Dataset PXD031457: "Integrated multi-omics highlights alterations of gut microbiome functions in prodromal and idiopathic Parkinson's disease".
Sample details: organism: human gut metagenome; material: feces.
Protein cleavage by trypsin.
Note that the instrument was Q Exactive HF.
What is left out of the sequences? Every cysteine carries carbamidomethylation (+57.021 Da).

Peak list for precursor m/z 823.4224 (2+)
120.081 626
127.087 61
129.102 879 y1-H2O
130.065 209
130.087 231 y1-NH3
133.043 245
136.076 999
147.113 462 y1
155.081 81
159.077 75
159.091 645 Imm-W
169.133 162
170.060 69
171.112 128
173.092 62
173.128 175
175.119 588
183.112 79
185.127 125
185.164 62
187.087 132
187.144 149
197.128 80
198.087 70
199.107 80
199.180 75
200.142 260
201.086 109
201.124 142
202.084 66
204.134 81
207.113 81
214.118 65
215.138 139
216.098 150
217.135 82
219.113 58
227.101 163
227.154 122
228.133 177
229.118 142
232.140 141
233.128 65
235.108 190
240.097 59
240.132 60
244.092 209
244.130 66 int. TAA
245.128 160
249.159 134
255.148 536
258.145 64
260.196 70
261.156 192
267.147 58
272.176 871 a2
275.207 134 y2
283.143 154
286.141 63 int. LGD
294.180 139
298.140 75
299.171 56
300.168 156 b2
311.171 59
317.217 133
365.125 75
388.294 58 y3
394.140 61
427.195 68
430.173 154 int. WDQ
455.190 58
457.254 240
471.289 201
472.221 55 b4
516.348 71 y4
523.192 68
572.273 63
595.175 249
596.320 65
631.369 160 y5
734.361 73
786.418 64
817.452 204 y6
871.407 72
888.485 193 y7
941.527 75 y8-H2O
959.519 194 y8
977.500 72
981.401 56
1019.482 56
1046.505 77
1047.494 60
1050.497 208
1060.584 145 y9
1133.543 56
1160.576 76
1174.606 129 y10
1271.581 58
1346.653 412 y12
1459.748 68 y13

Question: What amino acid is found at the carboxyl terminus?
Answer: Lysine (K)

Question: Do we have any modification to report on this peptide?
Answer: No, none to report.

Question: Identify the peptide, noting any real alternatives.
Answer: WLGDNTAAWDQLKK
Confidence in the match: confident, 99%

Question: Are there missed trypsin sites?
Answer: It contains 1, located after K13.

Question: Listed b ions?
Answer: b2 and b4.